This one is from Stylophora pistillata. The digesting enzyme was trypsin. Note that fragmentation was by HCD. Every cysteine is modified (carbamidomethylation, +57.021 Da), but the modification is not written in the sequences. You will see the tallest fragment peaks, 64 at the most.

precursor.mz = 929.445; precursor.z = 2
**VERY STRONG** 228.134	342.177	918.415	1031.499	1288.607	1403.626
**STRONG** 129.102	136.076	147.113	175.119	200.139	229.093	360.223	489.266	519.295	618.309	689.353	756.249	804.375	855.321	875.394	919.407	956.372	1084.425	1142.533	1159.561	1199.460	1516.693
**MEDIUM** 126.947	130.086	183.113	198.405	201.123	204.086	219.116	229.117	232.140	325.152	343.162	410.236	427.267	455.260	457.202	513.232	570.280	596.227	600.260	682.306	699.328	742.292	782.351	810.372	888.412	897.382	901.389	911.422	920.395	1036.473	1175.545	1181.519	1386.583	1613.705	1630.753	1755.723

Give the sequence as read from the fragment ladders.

The uncharged mass of the precursor at m/z 929.445 (2+) is 1856.875 Da.

Start at 19.018 (water plus a proton) and follow the y series from the C-terminus:
y1 147.113: +128.095 = K
y3 360.223: +213.110 = a gap that may be G + R, or N + V (this step gives no order)
y4 489.266: +129.043 = E
y5 618.309: +129.043 = E
y 804.375: +186.066 = a gap that may be W, or A + D, or E + G (this step gives no order)
y 918.415: +114.040 = N
y 1031.499: +113.084 = L/I
y 1159.561: +128.062 = Q
y 1288.607: +129.046 = E
y 1403.626: +115.019 = D
y 1630.753: +227.127 = a gap that may be A + R, or L/I + N, or Q + V (this step gives no order)
Intact peptide (MH+) less the final y ion: 227.13 = a gap that may be A + R, or L/I + N, or Q + V (this step gives no order)

b series, read from the N-terminus, starting from a proton (1.007):
b2 228.134: +227.127 = a gap that may be A + R, or L/I + N, or Q + V (this step gives no order)
b3 342.177: +114.043 = N
b4 455.260: +113.083 = L/I
b6 699.328: +244.068 = a gap that may be D + E (this step gives no order)

The steps fix <gap 227.127>NLDEQLN<gap 186.066>EE<gap 213.110>K, where a mass stands for residues that they leave open. Read L as L or I.

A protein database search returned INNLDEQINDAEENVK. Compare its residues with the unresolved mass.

IN accounts for the 227.127 gap (calc. 227.127).
DA accounts for the 186.066 gap (calc. 186.064).
NV accounts for the 213.110 gap (calc. 213.111).
The peptide's calculated mass is 1856.875 Da.

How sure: 99%
Labelled peaks:
y1 147.11
y3 360.22
y4 489.27
y5 618.31
y7 804.38
y8 918.42
y9 1031.50
y10 1159.56
y11 1288.61
y12 1403.63
y14 1630.75
b2 228.13
b3 342.18
b4 455.26
b6 699.33
y1-H2O 129.10
y1-NH3 130.09
y8-NH3 901.39
y10-NH3 1142.53
b3-NH3 325.15
b6-NH3 682.31
a2 200.14
a4 427.27
internal LD-CO 201.12
internal NN 229.09
internal LD 229.12
internal NLD 343.16
internal NNLD 457.20